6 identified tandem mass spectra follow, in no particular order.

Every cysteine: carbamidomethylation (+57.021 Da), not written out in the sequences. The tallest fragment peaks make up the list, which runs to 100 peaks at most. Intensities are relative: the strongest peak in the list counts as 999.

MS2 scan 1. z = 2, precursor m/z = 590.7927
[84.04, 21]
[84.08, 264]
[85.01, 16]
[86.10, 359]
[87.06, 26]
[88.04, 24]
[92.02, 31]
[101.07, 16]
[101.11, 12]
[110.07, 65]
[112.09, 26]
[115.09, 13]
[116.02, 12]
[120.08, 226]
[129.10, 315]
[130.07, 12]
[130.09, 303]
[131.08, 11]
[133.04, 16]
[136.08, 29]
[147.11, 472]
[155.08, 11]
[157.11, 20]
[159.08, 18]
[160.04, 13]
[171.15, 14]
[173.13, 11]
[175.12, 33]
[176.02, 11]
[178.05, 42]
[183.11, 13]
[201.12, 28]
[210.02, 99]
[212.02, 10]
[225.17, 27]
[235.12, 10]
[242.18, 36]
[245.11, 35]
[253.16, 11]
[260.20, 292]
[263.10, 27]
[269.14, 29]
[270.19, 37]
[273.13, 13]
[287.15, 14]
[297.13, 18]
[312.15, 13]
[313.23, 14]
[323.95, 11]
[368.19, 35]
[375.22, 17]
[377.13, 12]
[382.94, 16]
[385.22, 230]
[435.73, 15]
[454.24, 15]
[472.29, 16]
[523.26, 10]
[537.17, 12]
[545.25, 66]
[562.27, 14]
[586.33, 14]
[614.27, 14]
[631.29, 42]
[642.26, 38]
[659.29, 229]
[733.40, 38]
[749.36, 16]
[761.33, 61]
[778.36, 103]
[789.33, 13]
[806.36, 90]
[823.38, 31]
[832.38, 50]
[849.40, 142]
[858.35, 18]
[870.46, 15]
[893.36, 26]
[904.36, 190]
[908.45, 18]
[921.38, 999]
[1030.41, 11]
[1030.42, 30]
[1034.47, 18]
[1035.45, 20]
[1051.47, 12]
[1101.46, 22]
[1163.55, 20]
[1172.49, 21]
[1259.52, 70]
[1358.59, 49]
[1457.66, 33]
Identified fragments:
ion	m/z
imm. K-NH3	84.08
imm. L/I	86.10
imm. N	87.06
imm. D	88.04
imm. K	101.11
imm. R-NH3	112.09
imm. F	120.08
y1-H2O	129.10
y1-NH3	130.09
imm. C(cam)	133.04
y1	147.11
y2-H2O	242.18
b2-NH3	253.16
y2	260.20
FD internal	263.10
b2	270.19
b4^2	273.13
b3-NH3	368.19
y3	375.22
b3	385.22
DCNF internal	537.17
b4	545.25
a5	631.29
b5-NH3	642.26
b5	659.29
a6	778.36
b6-NH3	789.33
b6	806.36
b7-NH3	904.36
b7	921.38
b8	1034.47
Peptide call: RLDCNFDIK, probability 99%
PTMs: only the fixed ones
Taxon: Homo sapiens

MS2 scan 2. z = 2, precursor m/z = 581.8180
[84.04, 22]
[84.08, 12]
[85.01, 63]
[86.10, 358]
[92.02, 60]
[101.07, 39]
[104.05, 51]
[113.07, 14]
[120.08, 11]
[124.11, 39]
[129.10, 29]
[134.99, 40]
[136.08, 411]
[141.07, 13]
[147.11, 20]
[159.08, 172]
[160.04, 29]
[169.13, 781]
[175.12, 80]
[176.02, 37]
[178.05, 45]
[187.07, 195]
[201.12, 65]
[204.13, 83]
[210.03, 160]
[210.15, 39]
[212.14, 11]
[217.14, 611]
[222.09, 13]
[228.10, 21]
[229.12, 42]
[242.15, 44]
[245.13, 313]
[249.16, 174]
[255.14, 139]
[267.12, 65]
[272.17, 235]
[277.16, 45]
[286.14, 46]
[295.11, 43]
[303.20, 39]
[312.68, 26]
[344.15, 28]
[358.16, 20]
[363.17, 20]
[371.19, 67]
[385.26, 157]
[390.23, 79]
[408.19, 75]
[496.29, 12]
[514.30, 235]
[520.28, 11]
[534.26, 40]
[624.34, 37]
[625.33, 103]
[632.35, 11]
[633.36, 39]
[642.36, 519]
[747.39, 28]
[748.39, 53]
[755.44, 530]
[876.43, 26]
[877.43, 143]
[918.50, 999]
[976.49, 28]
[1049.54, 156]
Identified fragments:
ion	m/z
imm. E-H2O	84.04
imm. L/I	86.10
imm. Q	101.07
imm. M	104.05
imm. Y	136.08
y1	175.12
a2	217.14
LQ internal	242.15
b2	245.13
YL-CO internal	249.16
y2-NH3	255.14
MY-CO internal	267.12
y2	272.17
YL internal	277.16
MY internal	295.11
y5-H2O^2	312.68
LQE internal	371.19
y3	385.26
b3	408.19
y4-H2O	496.29
y4	514.30
YLQE internal	534.26
y5-H2O	624.34
y5-NH3	625.33
y5	642.36
y6	755.44
y7	918.50
y8	1049.54
Peptide call: LMYLQELPR, probability 99%
PTMs: none
Taxon: Homo sapiens

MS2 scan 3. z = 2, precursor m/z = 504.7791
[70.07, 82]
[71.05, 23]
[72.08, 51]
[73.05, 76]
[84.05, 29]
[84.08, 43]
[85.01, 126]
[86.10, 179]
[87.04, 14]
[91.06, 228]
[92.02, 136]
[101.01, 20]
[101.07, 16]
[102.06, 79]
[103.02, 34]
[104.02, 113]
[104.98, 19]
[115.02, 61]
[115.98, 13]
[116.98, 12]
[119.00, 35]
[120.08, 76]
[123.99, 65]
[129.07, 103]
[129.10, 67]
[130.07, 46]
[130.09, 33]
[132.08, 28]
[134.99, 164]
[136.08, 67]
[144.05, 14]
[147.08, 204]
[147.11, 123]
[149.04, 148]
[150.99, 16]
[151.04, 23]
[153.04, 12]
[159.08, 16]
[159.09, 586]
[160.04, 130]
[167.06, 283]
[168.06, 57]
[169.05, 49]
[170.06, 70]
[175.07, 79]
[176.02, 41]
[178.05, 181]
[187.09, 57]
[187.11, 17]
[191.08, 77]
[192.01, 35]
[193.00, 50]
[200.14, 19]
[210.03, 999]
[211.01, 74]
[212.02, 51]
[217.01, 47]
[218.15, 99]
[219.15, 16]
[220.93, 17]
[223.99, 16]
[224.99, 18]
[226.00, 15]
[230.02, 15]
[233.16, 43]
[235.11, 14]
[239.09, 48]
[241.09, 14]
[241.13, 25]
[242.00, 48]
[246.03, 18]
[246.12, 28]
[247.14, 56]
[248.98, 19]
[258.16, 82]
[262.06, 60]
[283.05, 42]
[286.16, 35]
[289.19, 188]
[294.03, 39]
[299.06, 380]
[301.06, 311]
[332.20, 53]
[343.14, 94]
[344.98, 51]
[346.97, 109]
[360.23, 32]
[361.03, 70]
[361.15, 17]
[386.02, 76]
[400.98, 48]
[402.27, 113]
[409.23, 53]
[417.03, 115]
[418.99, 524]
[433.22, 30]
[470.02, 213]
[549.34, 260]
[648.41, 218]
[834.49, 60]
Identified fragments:
ion	m/z
imm. V	72.08
imm. K-NH3	84.08
imm. L/I	86.10
imm. F	120.08
y1-H2O	129.10
y1-NH3	130.09
a2	147.08
y1	147.11
imm. W	159.09
b2	175.07
y2-H2O	200.14
y2	218.15
y3	289.19
FIA internal	332.20
b3-H2O	343.14
VFI internal	360.23
b3	361.15
y4	402.27
y7-NH3^2	409.23
WVF internal	433.22
y5	549.34
y6	648.41
y7	834.49
Peptide call: SSWVFIAAK, probability 99%
PTMs: none
Taxon: Homo sapiens

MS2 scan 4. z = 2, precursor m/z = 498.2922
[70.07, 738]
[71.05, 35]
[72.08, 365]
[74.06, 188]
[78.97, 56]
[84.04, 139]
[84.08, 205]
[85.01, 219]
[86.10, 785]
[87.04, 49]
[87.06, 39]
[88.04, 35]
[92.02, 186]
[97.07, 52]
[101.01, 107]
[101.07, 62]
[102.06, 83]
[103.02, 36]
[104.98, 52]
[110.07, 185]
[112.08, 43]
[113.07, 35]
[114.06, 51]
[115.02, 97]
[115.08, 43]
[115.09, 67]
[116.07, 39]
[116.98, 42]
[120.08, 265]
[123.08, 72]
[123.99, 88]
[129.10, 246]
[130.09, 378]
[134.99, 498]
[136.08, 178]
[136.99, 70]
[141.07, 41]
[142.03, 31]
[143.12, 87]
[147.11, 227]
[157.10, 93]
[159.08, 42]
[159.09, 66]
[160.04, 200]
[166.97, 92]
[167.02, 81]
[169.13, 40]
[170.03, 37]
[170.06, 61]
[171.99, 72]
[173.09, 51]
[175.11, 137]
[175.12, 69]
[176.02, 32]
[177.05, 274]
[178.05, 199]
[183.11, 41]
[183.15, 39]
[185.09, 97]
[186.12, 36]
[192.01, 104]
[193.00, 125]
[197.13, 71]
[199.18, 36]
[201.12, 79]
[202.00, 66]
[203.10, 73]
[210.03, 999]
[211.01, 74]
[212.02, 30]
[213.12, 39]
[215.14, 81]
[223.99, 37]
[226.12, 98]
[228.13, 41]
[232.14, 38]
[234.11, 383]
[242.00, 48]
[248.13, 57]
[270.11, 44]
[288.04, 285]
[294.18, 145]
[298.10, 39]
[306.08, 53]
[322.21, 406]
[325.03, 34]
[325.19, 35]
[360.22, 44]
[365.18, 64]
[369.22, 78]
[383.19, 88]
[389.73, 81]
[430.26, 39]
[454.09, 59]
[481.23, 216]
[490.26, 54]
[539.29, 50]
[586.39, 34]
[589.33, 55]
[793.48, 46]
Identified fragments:
ion	m/z
a1	74.06
imm. K-NH3	84.08
imm. L/I	86.10
imm. F	120.08
y1-H2O	129.10
y1-NH3	130.09
y1	147.11
a2	175.11
b2-H2O	185.09
b2	203.10
y2	294.18
y7	793.48
Peptide call: TTTALTIFK, probability 90%
PTMs: none
Taxon: Homo sapiens

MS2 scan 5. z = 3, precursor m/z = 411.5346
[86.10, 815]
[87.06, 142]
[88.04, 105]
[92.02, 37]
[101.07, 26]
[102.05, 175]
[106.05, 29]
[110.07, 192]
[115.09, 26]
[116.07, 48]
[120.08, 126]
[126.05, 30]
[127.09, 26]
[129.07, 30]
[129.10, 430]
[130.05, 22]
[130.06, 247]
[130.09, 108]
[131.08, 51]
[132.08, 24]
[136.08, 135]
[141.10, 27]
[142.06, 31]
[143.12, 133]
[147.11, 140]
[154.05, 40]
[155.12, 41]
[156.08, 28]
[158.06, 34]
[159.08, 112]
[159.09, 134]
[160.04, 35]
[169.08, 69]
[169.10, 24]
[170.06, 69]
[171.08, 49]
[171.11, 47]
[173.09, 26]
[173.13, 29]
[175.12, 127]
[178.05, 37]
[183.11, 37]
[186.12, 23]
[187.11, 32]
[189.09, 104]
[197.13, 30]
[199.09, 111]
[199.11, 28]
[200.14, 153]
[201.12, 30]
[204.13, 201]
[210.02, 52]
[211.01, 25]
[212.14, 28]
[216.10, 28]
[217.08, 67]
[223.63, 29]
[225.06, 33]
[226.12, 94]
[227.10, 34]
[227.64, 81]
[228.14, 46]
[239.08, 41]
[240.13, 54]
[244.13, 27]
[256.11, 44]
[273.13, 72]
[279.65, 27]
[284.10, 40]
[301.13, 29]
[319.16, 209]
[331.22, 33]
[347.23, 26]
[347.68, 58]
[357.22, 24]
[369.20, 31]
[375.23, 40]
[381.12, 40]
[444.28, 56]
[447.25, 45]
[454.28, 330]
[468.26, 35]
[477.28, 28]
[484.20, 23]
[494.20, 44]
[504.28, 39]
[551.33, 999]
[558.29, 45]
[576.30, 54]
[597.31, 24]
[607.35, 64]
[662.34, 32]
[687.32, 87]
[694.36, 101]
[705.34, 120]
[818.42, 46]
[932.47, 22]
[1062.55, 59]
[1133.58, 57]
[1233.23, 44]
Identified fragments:
ion	m/z
imm. L/I	86.10
a1	87.06
imm. D	88.04
imm. E	102.05
y1-H2O	129.10
y1-NH3	130.09
y1	147.11
imm. W	159.09
y2-H2O	186.12
y2-NH3	187.11
y2	204.13
a2	273.13
y5-H2O^2	279.65
b2-NH3	284.10
b2	301.13
y3	319.16
y4	447.25
y5-H2O	558.29
y5	576.30
y6-H2O	687.32
y6	705.34
y7	818.42
y8	932.47
Peptide call: NWNIEEKDGK, probability 99%
PTMs: none
Taxon: Homo sapiens

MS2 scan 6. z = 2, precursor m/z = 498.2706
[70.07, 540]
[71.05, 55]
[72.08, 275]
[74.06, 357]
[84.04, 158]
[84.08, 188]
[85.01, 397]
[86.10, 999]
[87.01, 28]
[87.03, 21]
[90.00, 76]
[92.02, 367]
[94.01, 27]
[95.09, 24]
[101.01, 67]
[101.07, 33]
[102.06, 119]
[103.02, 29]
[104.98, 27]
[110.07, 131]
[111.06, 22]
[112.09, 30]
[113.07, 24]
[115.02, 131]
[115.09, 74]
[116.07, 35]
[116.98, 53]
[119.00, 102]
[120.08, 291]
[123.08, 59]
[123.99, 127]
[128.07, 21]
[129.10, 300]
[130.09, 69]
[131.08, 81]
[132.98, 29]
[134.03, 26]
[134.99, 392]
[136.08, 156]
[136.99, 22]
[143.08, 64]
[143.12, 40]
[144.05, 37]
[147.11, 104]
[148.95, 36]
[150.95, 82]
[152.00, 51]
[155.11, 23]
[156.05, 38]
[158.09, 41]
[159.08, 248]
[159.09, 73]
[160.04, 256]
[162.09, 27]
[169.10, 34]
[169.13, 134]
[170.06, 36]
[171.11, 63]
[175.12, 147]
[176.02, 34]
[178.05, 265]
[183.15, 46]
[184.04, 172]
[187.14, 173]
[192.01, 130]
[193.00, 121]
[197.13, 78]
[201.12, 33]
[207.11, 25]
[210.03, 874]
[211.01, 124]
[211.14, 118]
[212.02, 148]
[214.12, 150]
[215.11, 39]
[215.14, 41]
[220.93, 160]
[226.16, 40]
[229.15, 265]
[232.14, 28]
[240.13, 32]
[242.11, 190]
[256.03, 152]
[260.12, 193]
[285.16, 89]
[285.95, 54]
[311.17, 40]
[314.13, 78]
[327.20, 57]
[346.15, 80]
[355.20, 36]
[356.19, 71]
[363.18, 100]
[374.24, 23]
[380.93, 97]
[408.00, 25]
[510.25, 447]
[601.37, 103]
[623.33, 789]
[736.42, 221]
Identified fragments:
ion	m/z
a1	74.06
imm. L/I	86.10
imm. R-NH3	112.09
imm. F	120.08
a2	131.08
y1-NH3	158.09
b2	159.08
y1	175.12
y2-NH3	215.11
y2	232.14
b3-H2O	242.11
b3	260.12
y3-NH3	346.15
b4-H2O	355.20
y3	363.18
ILF internal	374.24
y4	510.25
y5	623.33
y6	736.42
Peptide call: TGTILFMGR, probability 99%
PTMs: none
Taxon: Homo sapiens

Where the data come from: The material is from Homo sapiens. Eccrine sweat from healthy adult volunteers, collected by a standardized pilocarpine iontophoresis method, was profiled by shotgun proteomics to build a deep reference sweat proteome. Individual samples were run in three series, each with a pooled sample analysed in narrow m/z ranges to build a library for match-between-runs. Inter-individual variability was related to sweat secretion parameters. Acetonitrile protein precipitation, DTT/iodoacetamide, two-step trypsin digestion, C18 ZipTip desalting, MassPREP digest standard spike; nanoLC M-Class HSS T3 C18 180 min gradient, Q Exactive Plus, positive DDA top10; pooled libraries in split m/z ranges. Peptides were produced with trypsin as the protease. The measurements were made on Q Exactive Plus. Charge deconvolution was applied to those fragments whose charge was readable.